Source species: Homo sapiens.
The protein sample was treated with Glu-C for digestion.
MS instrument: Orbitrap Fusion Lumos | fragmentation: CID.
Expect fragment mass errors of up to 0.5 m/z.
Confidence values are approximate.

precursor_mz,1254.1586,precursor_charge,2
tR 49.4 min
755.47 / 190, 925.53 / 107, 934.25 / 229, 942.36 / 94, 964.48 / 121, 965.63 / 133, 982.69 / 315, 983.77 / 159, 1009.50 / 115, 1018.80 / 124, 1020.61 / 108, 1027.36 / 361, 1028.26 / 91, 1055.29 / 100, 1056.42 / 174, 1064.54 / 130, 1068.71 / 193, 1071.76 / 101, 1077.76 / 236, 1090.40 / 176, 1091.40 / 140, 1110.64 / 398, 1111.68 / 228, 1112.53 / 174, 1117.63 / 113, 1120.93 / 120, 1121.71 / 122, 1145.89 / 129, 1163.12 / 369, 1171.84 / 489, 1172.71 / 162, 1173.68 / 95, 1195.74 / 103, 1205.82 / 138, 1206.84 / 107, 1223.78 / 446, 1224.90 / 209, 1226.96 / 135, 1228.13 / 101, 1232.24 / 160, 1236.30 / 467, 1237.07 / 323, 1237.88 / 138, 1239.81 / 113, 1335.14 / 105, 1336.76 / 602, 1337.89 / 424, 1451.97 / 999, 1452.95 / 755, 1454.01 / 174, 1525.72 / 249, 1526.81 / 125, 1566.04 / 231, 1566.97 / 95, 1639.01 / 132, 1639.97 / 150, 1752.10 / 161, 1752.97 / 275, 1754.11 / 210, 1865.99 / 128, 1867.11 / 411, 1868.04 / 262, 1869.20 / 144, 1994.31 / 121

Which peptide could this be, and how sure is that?
* GSALGKQLNLKLLDNWDSVTSTF | very strong

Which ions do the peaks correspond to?
b8: 755.47
y8: 942.36
b10-NH3: 965.63
b10: 982.69
b10 iso1: 983.77
b19^2: 1027.36
y9: 1056.42
y19^2: 1090.40
b11: 1110.64
b11 iso1: 1111.68
b22^2 or y10: 1171.84
b12-H2O: 1205.82
b12: 1223.78
b12 iso1: 1224.90
b13: 1336.76
b13 iso1: 1337.89
b14: 1451.97
b14 iso1: 1452.95
y13: 1525.72
y13 iso1: 1526.81
b15: 1566.04
b15 iso1: 1566.97
y14: 1639.01
y14 iso1: 1639.97
b16: 1752.10
y15: 1752.97
y15 iso1: 1754.11
y16: 1865.99
b17: 1867.11
b17 iso1: 1868.04
y17: 1994.31

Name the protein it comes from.
Apolipoprotein A-I (APOA1, P02647), residues 59 to 81.

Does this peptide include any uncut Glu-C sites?
No site was missed.